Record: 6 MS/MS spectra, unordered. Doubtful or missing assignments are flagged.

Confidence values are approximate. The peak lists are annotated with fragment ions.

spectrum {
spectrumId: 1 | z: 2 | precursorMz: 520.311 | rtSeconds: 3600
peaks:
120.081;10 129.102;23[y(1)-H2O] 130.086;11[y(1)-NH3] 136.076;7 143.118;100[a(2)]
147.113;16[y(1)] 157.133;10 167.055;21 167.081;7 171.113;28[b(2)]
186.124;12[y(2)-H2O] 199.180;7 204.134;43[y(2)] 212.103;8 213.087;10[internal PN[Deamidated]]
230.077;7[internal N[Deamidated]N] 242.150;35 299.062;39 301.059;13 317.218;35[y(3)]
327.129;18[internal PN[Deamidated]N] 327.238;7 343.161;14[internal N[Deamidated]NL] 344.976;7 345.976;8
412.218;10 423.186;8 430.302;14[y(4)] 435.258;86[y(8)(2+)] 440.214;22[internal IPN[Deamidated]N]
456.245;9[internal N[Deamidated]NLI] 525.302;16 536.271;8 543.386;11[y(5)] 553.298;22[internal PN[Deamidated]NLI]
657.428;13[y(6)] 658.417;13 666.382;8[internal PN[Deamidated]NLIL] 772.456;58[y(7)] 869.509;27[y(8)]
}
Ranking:
  GIPN[Deamidated]NLILGK: likely
  GIPNN[Deamidated]LILGK: unlikely
The peaks do not settle the modification site.
Protein match: Multiprotein bridging factor 1, isoform E (mbf1, M9PFR6)

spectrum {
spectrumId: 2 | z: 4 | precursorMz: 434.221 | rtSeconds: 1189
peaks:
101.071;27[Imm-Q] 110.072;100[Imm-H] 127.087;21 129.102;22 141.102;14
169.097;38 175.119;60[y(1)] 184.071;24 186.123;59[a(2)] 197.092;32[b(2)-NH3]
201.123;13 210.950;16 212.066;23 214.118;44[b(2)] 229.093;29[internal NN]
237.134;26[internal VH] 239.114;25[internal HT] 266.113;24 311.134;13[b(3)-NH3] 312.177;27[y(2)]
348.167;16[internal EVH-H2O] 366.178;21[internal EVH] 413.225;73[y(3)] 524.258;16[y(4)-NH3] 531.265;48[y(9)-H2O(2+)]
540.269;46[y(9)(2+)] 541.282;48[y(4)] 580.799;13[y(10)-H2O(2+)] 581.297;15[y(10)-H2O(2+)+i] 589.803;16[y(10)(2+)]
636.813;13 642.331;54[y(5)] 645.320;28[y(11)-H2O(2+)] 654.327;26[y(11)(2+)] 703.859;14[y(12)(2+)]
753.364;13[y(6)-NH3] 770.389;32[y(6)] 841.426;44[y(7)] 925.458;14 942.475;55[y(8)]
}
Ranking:
  VNNVEVHTAQTQTHR: confident
Modifications: none; Explained intensity: 82%; Cleavage: one end was not made by the enzyme

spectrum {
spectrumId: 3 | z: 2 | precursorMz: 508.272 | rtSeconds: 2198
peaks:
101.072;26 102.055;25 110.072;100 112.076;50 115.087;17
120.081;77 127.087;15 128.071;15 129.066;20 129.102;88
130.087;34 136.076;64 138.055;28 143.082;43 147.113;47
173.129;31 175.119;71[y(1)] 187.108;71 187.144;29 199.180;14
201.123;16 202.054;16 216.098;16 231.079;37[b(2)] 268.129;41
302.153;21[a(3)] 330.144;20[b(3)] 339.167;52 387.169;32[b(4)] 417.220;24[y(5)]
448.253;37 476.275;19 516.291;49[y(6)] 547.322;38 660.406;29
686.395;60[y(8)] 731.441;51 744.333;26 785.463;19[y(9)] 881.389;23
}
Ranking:
  [Formyl]-AMVGIVAGGGR: probable
Modifications: formylation on the N-terminus; Explained intensity: 22%

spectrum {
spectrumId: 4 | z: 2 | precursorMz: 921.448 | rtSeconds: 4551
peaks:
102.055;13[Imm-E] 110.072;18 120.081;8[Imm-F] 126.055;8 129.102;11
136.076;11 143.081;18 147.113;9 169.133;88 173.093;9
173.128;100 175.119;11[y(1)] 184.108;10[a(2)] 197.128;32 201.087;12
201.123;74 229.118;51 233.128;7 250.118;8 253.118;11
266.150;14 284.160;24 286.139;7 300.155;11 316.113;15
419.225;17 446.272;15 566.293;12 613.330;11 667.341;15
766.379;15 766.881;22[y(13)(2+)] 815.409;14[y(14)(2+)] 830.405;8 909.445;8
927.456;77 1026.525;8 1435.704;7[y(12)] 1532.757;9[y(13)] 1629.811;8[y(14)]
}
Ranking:
  NPPPPVN[Deamidated]FTEWDGLTR as its M+1 isotope: possible

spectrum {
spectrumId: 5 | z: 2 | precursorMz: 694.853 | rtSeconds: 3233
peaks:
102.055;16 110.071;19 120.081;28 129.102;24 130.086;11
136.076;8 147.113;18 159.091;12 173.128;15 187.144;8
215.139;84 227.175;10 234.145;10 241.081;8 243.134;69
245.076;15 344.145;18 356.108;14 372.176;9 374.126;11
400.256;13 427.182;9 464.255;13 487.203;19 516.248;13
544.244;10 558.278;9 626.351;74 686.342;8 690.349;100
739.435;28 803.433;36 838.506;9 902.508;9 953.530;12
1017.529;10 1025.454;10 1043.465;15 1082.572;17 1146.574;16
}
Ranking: unassigned

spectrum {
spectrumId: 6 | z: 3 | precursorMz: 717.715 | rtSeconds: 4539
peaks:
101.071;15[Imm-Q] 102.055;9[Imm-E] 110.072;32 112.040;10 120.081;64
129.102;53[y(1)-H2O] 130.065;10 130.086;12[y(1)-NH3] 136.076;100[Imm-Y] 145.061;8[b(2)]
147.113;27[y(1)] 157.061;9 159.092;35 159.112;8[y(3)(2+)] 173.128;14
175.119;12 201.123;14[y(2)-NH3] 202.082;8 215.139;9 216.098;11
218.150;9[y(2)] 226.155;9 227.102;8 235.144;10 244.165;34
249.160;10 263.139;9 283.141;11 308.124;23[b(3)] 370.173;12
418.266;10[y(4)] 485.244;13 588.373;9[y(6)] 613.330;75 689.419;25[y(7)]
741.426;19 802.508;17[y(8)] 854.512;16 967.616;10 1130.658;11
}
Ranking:
  SGYLGPEAASSSQLLTAVTVAK as its M+1 isotope: likely
  SGYLGPEAASSSQ[Deamidated]LLTAVTVAK: unlikely
A deamidated peptide is hard to tell from a heavier isotope of the unmodified one.

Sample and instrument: The specimen is from Drosophila melanogaster. Proteolysis was carried out with trypsin. Acquired on Q Exactive with HCD.